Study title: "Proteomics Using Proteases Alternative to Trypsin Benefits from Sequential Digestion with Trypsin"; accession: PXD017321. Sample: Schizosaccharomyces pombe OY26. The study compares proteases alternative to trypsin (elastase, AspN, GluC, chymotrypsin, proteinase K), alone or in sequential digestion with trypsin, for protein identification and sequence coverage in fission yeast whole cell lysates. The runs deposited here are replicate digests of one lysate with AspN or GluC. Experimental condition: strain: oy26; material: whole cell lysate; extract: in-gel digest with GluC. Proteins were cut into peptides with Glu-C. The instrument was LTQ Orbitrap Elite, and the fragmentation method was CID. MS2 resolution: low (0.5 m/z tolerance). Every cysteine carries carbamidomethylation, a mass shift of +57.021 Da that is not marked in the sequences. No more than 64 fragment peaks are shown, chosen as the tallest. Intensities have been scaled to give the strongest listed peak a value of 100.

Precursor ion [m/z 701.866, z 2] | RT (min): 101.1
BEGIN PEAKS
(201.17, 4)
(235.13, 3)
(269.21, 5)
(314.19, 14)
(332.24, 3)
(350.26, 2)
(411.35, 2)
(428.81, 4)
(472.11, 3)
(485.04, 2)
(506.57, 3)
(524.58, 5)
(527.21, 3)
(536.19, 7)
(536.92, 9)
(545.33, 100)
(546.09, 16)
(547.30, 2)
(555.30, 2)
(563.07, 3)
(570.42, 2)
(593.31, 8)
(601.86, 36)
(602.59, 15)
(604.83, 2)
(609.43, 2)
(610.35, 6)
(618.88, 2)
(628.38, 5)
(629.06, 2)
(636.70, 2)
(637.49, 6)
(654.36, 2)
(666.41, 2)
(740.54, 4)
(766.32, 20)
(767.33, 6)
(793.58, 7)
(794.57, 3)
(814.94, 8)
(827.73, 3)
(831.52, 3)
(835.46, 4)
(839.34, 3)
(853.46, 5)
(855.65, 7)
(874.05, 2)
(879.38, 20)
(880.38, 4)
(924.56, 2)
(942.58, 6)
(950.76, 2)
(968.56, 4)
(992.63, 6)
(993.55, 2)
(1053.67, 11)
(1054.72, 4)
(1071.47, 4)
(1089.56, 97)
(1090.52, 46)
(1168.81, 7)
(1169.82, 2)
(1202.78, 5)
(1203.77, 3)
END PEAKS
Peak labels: 201.17 -> b2; 235.13 -> y2; 314.19 -> b3; 332.24 -> y3-H2O; 350.26 -> y3; 411.35 -> b4; 524.58 -> b5; 545.33 -> y9++; 601.86 -> y10++; 610.35 -> y5; 637.49 -> b6; 766.32 -> y6; 767.33 -> y6 iso1; 793.58 -> b7; 794.57 -> b7 iso1; 879.38 -> y7; 880.38 -> y7 iso1; 924.56 -> b8; 992.63 -> y8; 993.55 -> y8 iso1; 1053.67 -> b9; 1054.72 -> b9 iso1; 1071.47 -> y9-H2O; 1089.56 -> y9; 1090.52 -> y9 iso1; 1168.81 -> b10; 1169.82 -> b10 iso1; 1202.78 -> y10; 1203.77 -> y10 iso1
Sequence: SLLPIIRMEDSE
Confidence: 0.99
Next best: n/a
Monoisotopic mass: 1401.7174 Da; Matched intensity: 74%; Cleavages seen: 9 of 11; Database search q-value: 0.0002; Species: Schizosaccharomyces pombe; Precursor neutral mass: 1401.717 Da